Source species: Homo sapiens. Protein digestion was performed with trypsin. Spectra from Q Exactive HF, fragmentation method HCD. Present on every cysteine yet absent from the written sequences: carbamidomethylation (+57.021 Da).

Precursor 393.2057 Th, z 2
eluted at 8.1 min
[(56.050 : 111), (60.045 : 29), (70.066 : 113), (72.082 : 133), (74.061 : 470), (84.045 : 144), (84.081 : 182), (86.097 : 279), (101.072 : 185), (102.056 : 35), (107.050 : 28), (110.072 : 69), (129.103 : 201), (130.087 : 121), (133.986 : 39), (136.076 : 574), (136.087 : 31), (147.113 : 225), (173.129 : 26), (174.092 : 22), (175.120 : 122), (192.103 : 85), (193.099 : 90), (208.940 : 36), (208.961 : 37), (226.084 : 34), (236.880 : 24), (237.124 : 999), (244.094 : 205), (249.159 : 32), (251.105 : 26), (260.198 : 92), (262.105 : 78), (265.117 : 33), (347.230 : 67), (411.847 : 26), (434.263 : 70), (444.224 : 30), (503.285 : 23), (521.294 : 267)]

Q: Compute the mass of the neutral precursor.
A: 784.397 Da = 2 × (m/z − 1.00728).

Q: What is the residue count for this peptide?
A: 7 amino acid residues.

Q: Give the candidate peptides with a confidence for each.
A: TYSSSLK
Chance of being right: 0.99
Not ruled out: none

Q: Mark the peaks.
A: 147.113 (y1 +K), 260.198 (y2 +L), 347.230 (y3 +S), 434.263 (y4 +S), 521.294 (y5 +S), 265.117 (b2 +TY), 129.103 (y1-H2O), 130.087 (y1-NH3), 503.285 (y5-H2O), 74.061 (a1), 237.124 (a2), 244.094 (int SSS-H2O), 251.105 (int YS), 262.105 (int SSS), 60.045 (Imm-S), 84.081 (Imm-K-NH3), 86.097 (Imm-L/I), 136.076 (Imm-Y)